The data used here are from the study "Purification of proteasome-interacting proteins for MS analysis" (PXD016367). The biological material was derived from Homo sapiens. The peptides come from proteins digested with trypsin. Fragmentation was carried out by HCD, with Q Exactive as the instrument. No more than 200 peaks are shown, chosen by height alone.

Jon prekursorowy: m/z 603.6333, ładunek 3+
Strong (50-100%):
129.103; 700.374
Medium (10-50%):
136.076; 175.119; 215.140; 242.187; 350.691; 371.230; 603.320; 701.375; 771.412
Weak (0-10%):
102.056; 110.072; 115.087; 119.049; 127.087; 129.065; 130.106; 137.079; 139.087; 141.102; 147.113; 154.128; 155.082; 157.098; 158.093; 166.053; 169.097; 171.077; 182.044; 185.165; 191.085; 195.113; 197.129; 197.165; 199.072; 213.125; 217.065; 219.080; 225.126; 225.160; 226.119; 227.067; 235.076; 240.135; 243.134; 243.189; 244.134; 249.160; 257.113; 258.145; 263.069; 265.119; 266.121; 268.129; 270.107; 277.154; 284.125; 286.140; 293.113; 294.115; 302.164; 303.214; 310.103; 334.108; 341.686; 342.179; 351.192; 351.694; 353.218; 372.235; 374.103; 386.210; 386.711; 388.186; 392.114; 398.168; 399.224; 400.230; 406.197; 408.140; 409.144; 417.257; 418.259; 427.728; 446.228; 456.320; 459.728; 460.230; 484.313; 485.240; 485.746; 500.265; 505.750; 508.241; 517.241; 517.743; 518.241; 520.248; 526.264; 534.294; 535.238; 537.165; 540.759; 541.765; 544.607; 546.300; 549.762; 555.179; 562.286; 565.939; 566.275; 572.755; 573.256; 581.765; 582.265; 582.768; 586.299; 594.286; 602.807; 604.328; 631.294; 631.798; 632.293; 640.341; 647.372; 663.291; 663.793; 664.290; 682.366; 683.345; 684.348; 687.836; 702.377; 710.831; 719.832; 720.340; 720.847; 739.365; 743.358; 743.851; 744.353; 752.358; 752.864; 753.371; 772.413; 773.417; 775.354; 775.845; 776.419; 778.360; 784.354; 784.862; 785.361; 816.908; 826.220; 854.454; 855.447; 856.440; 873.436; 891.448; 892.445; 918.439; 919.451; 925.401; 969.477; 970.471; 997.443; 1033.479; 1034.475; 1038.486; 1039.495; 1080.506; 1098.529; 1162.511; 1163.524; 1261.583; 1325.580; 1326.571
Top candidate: LKEIYEN[+0.9840]M[+15.9949]APGENKR
Posterior probability: 99%
Elemental formula: C77H125N21O27S | Theoretical neutral mass: 1807.8774 Da | Mass error: +0.3 ppm | Explained intensity: 72% | Backbone bonds with an ion: 14 of 14 | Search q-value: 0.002 | Residues the ladder does not order: none
Fragment assignments: 700.374 (y6) | 350.691 (y6^2+) | 701.375 (y6 M+1) | 771.412 (y7) | 136.076 (Y immonium) | 371.230 (b3) | 175.119 (y1) | 242.187 (b2) | 215.140 (internal EI-CO) | 351.192 (y6^2+ M+1) | 663.291 (y11^2+) | 772.413 (y7 M+1) | 1033.479 (y9) | 293.113 (internal YE) | 517.241 (y9^2+) | 417.257 (y3) | 702.377 (y6 M+2) | 243.134 (internal EI) | 408.140 (internal YEN[+0.9840]) | 891.448 (b7) | 752.358 (y13-CH4SO^2+) | 631.294 (y11-CH4SO^2+) | 374.103 (internal EN[+0.9840]M[+15.9949]-H2O) | 719.832 (y12^2+) | 303.214 (y2) | 969.477 (y9-CH4SO) | 459.728 (y8^2+) | 265.119 (internal YE-CO) | 663.793 (y11^2+ M+1) | 683.345 (y6-NH3) | 854.454 (y8-CH4SO) | 263.069 (internal N[+0.9840]M[+15.9949]) | 784.354 (y13^2+) | 664.290 (y11^2+ M+2) | 249.160 (internal IY-CO) | 918.439 (y8) | 485.240 (y9-CH4SO^2+) | 484.313 (b4) | 546.300 (y4) | 353.218 (b3-H2O) | 1034.475 (y9 M+1) | 388.186 (internal EIY-H2O) | 581.765 (y10^2+) | 555.179 (internal YEN[+0.9840]M[+15.9949]) | 235.076 (internal N[+0.9840]M[+15.9949]-CO) | 631.798 (y11-CH4SO^2+ M+1) | 752.864 (y13-CH4SO^2+ M+1) | 406.197 (internal EIY) | 386.210 (y7^2+) | 526.264 (internal PGENK) | 549.762 (y10-CH4SO^2+) | 582.265 (y10^2+ M+1) | 775.354 (y13-H2O^2+) | 240.135 (internal KE-H2O) | 427.728 (y8-CH4SO^2+) | 392.114 (internal EN[+0.9840]M[+15.9949]) | 753.371 (y13-CH4SO^2+ M+2) | 102.056 (E immonium) | 225.160 (b2-NH3) | 784.862 (y13^2+ M+1) | 517.743 (y9^2+ M+1) | 351.694 (y6^2+ M+2) | 687.836 (y12-CH4SO^2+) | 572.755 (y10-H2O^2+) | 1261.583 (y11-CH4SO) | 460.230 (y8^2+ M+1) | 586.299 (y5-NH3) | 334.108 (internal N[+0.9840]M[+15.9949]A) | 372.235 (b3 M+1) | 1325.580 (y11) | 137.079 (Y immonium M+1) | 534.294 (internal KEIY) | 284.125 (internal PGE) | 773.417 (y7 M+2) | 191.085 (internal M[+15.9949]A-CO) | 277.154 (internal IY) | 647.372 (b5) | 446.228 (b7^2+) | 1162.511 (y10) | 892.445 (b7 M+1) | 169.097 (internal AP) | 1163.524 (y10 M+1) | 141.102 (internal AP-CO) | 785.361 (y13^2+ M+2) | 155.082 (internal PG) | 684.348 (y6-NH3 M+1) | 873.436 (b7-H2O) | 226.119 (internal APG) | 565.939 (y14^3+) | 682.366 (y6-H2O) | 294.115 (internal YE M+1) | 582.768 (y10^2+ M+2) | 518.241 (y9^2+ M+2) | 244.134 (internal EI M+1) | 970.471 (y9-CH4SO M+1) | 1039.495 (b8 M+1) | 219.080 (internal M[+15.9949]A) | 1038.486 (b8) | 341.686 (y6-H2O^2+) | 720.847 (y12^2+ M+2) | 409.144 (internal YEN[+0.9840] M+1) | 243.189 (b2 M+1) | 342.179 (y6-NH3^2+) | 302.164 (y5^2+) | 508.241 (y9-H2O^2+) | 720.340 (y12^2+ M+1) | 776.419 (b6) | 566.275 (y14^3+ M+1) | 535.238 (internal EIYE) | 573.256 (y10-H2O^2+ M+1) | 127.087 (internal PG-CO) | 398.168 (internal PGEN) | 456.320 (a4) | 418.259 (y3 M+1) | 258.145 (internal KE) | 775.845 (y13-NH3^2+) | 710.831 (y12-H2O^2+) | 386.711 (y7^2+ M+1) | 266.121 (internal YE-CO M+1) | 158.093 (y1-NH3)